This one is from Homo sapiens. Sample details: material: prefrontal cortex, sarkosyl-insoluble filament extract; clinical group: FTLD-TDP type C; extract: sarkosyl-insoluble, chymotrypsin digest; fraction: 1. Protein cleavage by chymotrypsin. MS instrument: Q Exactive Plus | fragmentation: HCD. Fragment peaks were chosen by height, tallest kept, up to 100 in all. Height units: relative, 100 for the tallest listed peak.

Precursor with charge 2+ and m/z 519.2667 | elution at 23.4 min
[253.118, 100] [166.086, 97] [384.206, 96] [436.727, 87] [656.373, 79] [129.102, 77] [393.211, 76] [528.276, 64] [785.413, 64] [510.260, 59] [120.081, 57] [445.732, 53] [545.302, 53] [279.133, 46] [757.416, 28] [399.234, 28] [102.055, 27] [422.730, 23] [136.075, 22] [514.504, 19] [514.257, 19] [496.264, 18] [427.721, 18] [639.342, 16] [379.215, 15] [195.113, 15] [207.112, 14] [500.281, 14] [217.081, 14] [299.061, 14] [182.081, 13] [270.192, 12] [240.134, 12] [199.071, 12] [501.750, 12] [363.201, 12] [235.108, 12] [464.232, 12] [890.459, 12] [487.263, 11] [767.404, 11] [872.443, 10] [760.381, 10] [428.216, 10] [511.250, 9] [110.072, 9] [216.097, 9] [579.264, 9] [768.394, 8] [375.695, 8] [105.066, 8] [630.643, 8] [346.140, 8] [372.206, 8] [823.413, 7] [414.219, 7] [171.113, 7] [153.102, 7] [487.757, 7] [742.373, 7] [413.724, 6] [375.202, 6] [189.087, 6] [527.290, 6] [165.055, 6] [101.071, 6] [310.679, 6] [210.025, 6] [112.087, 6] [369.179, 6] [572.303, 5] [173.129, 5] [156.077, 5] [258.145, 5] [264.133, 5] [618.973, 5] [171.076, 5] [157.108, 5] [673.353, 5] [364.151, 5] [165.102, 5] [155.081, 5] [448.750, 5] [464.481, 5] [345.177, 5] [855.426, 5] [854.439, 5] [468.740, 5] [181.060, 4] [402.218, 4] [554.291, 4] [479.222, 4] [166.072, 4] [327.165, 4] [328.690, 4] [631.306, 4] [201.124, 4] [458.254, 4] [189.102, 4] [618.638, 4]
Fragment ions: imm. E (102.055), imm. R-NH3 (112.087), imm. F (120.081), y(1) (166.086), internal ES-CO (189.087), internal ES-H2O (199.071), internal ES (217.081), y(2)-H2O (235.108), internal EK-H2O (240.134), y(2) (253.118), internal EK (258.145), b(2) (270.192), internal KES-H2O (327.165), b(5) 2+ (328.690), internal KES (345.177), y(3)-H2O (364.151), b(6)-H2O 2+ (384.206), b(6) 2+ (393.211), b(3) (399.234), b(7)-H2O 2+ (427.721), b(7)-NH3 2+ (428.216), b(7) 2+ (436.727), a(4) (500.281), y(4) (510.260), b(4)-NH3 (511.250), b(4) (528.276), b(5)-NH3 (639.342), b(5) (656.373), a(6) (757.416), b(6)-H2O (767.404), b(6)-NH3 (768.394), b(6) (785.413), b(7)-H2O (854.439), b(7)-NH3 (855.426), b(7) (872.443)
Proposed peptide: RLEEKESF (confidence 99%)
Modifications: none; Formula: C45H72N12O16; Intensity explained: 59%; Backbone bonds with an ion: 6 of 7; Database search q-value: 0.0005; Source protein: ERC protein 2 (ERC2, O15083); Location: 498-505; Precursor neutral mass: 1036.519 Da